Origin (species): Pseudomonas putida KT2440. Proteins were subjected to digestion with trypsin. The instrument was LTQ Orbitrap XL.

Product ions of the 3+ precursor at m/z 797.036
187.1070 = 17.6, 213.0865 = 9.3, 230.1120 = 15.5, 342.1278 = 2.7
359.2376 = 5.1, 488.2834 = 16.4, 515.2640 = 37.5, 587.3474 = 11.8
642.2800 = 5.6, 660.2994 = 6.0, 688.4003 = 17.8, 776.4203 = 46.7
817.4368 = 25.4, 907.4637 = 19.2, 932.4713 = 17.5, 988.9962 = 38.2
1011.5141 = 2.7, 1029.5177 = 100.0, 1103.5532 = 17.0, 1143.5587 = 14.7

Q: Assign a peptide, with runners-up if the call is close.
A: VSATDWVEDGWNPDETVELAR (confident)

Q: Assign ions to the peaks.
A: 187.1070 b2, 213.0865 int(PD), 342.1278 int(PDE), 359.2376 y3, 488.2834 y4, 515.2640 y9++, 587.3474 y5, 642.2800 b6-H2O, 660.2994 b6, 688.4003 y6, 817.4368 y7, 932.4713 y8, 1011.5141 y9-H2O, 1029.5177 y9, 1143.5587 y10

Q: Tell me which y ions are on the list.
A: y3, y4, y5, y6, y7, y8, y9 and y10.